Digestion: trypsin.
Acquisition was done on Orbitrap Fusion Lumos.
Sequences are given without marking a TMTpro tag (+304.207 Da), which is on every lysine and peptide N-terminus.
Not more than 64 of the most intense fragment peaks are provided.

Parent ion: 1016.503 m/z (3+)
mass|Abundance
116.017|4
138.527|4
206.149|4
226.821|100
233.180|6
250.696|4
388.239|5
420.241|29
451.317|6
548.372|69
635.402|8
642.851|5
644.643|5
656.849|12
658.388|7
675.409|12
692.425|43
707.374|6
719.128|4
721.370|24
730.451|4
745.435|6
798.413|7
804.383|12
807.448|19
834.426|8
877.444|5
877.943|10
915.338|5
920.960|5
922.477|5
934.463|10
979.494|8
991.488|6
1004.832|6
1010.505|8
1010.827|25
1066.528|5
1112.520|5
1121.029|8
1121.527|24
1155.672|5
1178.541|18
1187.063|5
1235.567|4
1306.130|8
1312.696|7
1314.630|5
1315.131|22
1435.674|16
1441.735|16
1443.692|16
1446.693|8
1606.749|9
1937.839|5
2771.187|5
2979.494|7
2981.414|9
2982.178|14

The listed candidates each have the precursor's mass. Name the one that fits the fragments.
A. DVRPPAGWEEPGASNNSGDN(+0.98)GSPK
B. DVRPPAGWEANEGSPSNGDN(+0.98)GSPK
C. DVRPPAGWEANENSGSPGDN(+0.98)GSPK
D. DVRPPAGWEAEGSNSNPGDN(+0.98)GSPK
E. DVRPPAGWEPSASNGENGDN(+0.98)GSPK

Final answer: A, DVRPPAGWEEPGASNNSGDN(+0.98)GSPK. Ion types: b and y; matched: 22 for A, 16 for B, 15 for C, 15 for D and 15 for E.

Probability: 99%
Peak identities:
b1 420.241
y1 451.317
y2 548.372
y3 635.402
b9^2+ 656.849
b3-NH3 658.388
b3 675.409
y4 692.425
b10^2+ 721.370
b12^2+ 798.413
y5 807.448
b14^2+ 877.444
b14^2+ 13C 877.943
y6 922.477
b15^2+ 934.463
y7 979.494
b16^2+ 991.488
prec-H2O^3+ 1010.505
prec-NH3^3+ 1010.827
y8 1066.528
b19-NH3^2+ 1112.520
b19^2+ 1121.029
b20^2+ 1178.541
y23-NH3^2+ 1306.130
b9 1312.696
y23^2+ 1314.630
y12-NH3 1435.674
b10 1441.735
y14 1606.749